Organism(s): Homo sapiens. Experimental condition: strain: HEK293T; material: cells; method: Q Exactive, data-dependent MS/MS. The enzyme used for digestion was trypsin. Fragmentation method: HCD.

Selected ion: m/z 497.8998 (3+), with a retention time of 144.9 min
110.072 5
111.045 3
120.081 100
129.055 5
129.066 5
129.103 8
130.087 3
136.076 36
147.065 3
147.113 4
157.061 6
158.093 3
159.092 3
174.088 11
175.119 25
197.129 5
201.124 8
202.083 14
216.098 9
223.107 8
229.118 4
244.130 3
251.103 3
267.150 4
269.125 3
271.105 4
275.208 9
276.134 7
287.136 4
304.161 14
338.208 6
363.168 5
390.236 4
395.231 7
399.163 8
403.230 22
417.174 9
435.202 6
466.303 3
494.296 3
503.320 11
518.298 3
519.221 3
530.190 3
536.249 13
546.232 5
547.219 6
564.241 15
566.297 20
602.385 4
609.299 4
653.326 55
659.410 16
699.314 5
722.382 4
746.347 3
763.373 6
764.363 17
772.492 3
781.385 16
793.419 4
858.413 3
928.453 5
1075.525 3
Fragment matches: y1 175.119, y2 304.161, y3 403.230, y4 566.297, y5 653.326, y6 781.385, y7 928.453, y8 1075.525, b2 202.083, b4 417.174, b5 564.241, y1-NH3 158.093, y2-NH3 287.136, y6-H2O 763.373, y6-NH3 764.363, b3-H2O 271.105, b4-H2O 399.163, b5-H2O 546.232, b5-NH3 547.219, a2 174.088, a5 536.249, prec++ 746.347, internal-VE-CO 201.124, internal-SQ 216.098, internal-SY-CO 223.107, internal-VE 229.118, internal-SY 251.103, internal-QF 276.134, internal-SQF 363.168, imm(F) 120.081, imm(Y) 136.076
Candidate peptides: {"NSSQFFQSYVER": "almost certain, 99%"}
Mods: none | Formula: C66H94N18O22 | Theoretical neutral mass: 1490.6790 Da | Precursor mass error: -1.0 ppm | Protein match: Cytoskeleton-associated protein 5 (CKAP5, Q14008) | Residues: 1871-1882 | Organism: Homo sapiens | Observed mass: 1490.678 Da | Order taken from the database: N1-S2, S3-Q4